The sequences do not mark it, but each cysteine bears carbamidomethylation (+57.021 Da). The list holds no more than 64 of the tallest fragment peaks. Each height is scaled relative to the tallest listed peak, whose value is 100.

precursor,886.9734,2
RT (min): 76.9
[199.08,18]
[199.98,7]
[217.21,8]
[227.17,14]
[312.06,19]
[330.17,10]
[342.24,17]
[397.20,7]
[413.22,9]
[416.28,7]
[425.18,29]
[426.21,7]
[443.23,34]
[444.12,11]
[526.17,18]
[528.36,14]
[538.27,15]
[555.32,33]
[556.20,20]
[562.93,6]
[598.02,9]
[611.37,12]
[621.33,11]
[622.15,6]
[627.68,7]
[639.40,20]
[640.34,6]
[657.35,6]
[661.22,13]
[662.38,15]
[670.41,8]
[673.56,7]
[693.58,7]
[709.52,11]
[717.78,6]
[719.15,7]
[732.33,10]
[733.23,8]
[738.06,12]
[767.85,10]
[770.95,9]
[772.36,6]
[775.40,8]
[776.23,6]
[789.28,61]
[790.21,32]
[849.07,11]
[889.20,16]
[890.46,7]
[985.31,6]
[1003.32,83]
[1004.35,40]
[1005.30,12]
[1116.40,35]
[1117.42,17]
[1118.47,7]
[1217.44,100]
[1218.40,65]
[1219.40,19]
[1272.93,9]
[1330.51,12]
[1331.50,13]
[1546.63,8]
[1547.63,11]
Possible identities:
1. ILDTITIDVGAGTSGPSR: 99%
Molecular formula: C75H129N21O28
Monoisotopic mass: 1771.9316 Da
Bond coverage: 10 of 17
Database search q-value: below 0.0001
Fragment matches: a2 (199.08); b2 (227.17); b3 (342.24); y4 (416.28); b4-H2O (425.18); b4-H2O isotope (426.21); b4 (443.23); b4 isotope (444.12); a5 (528.36); b5-H2O (538.27); b6-H2O (639.40); b6-H2O isotope (640.34); b6 (657.35); y7 (661.22); y8 (732.33); y9-NH3 (772.36); y9 (789.28); y9 isotope (790.21); y11-H2O (985.31); y11 (1003.32); y11 isotope (1004.35); y12 (1116.40); y12 isotope (1117.42); y13 (1217.44); y13 isotope (1218.40); y14 (1330.51); y14 isotope (1331.50); y16 (1546.63)

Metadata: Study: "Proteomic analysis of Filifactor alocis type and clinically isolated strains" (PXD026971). The material is from Filifactor alocis. Plate-grown cells (FAA, anaerobic, 3 days) suspended in PBS, digested with PreOmics iST kit; nano-LC C18 (EASY-Spray) 110 min gradient, Orbitrap Fusion DDA, HCD ion trap MS/MS; pooled reference sample for Progenesis label-free quantification. Experimental condition: material: cells; medium: fastidious anaerobe agar; time: 3 days; extract: tryptic digest (PreOmics iST). Enzymatic digestion was performed using trypsin. Instrument used: Orbitrap Fusion. Fragmentation used: HCD. Low-resolution MS/MS; allow 0.5 m/z on fragment masses.